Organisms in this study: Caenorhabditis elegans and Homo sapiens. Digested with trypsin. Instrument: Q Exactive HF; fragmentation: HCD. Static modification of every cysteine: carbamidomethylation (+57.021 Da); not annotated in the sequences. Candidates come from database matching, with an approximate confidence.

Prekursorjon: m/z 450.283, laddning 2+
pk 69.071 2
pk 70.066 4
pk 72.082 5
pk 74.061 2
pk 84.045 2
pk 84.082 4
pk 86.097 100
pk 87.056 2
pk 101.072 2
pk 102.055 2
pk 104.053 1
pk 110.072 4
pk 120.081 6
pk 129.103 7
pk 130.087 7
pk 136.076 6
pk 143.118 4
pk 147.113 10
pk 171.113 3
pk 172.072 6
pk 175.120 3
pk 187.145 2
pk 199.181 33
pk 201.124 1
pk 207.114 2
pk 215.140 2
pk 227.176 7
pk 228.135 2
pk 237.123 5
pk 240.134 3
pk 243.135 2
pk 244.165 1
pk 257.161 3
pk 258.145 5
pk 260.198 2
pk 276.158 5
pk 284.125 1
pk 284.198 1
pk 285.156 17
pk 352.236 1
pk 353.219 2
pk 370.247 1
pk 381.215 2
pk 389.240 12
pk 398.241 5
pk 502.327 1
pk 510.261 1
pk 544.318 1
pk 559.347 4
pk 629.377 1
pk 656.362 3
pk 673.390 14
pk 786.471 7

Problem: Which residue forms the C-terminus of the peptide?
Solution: Lysine [K].

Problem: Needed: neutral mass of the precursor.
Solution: 898.551 Da, obtained as 2 × (m/z − 1.00728).

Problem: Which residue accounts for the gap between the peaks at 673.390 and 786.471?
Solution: The match is leucine or isoleucine (L/I): gap 113.081, residue mass 113.084.

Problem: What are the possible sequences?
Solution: ILNGILEK
Confidence in the match: 85%
Also possible: IINGILEK - 10%

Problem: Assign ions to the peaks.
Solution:
y1 +K: 147.113
y2 +E: 276.158
y3 +L: 389.240
y4 +I: 502.327
y5 +G: 559.347
y6 +N: 673.390
y7 +L: 786.471
b2 +IL: 227.176
b4 +NG: 398.241
y1-H2O: 129.103
y1-NH3: 130.087
y2-H2O: 258.145
y6-NH3: 656.362
b4-NH3: 381.215
a2: 199.181
a4: 370.247
int GI-CO: 143.118
int GI: 171.113
int NG: 172.072
int LE-CO: 215.140
int LN: 228.135
int LE: 243.135
int GIL: 284.198
int LNG: 285.156
immonium E-H2O: 84.045
immonium K-NH3: 84.082
immonium L/I: 86.097
immonium N: 87.056
immonium E: 102.055

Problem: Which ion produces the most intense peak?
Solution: The ion immonium L/I gives the peak at m/z 86.097; it corresponds to the immonium ion of leucine or isoleucine.

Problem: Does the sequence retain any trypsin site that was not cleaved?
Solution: No missed sites.

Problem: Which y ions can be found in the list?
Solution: y1, y2, y3, y4, y5, y6 and y7.